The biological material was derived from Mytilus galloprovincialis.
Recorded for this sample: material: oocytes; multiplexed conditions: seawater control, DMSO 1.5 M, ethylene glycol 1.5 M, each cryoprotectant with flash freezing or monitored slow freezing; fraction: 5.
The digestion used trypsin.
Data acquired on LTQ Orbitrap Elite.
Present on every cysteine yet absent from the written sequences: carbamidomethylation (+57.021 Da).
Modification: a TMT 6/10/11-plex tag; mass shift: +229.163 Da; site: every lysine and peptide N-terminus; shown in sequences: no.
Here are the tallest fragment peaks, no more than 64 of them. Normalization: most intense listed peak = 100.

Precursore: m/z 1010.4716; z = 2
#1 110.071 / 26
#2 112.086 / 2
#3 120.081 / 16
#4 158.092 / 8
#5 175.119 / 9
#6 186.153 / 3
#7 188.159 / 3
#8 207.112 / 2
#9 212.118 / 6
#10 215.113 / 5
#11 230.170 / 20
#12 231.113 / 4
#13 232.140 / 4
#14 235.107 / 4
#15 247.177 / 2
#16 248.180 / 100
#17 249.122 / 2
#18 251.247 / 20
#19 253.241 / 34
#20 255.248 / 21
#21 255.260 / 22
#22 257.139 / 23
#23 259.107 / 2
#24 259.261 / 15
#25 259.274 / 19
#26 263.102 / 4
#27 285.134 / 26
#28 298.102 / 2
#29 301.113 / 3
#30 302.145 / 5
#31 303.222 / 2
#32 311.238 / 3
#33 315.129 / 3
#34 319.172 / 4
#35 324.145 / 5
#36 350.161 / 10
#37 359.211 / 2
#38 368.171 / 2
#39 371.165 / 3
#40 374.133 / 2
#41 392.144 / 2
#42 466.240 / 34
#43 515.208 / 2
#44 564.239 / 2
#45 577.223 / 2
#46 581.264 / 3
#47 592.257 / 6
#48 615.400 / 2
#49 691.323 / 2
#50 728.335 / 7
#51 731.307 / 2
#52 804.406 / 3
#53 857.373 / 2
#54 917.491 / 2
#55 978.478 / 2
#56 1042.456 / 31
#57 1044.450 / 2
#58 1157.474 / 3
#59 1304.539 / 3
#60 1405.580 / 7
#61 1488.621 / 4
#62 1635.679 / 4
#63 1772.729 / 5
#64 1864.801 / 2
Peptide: HFTTFDGQEFDFSGR
Conf.: 0.99
Elemental formula: C89[13C]4H127N22[15N]O28
Calculated monoisotopic mass: 2018.9325 Da
Matched intensity: 36%
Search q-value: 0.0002
Order not fixed by the main ion series: H1-T3, G7-Q8
Peak assignments:
- 175.12: y1 +R
- 232.14: y2 +G
- 319.17: y3 +S
- 466.24: y4 +F
- 581.26: y5 +D
- 728.34: y6 +F
- 857.37: y7 +E
- 1042.46: y9 +GQ
- 1157.47: y10 +D
- 1304.54: y11 +F
- 1405.58: y12 +T
- 978.48: b6
- 158.09: y1-NH3
- 215.11: y2-NH3
- 302.15: y3-NH3
- 564.24: y5-NH3
- 1488.62: y13-H2O
- 1635.68: y14-H2O
- 301.11: int(DGQ)
- 315.13: int(GQE)
- 374.13: int(EFD-H2O)
- 392.14: int(EFD)
- 110.07: imm(H)
- 112.09: imm(R-NH3)
- 120.08: imm(F)
- 230.17: tag ion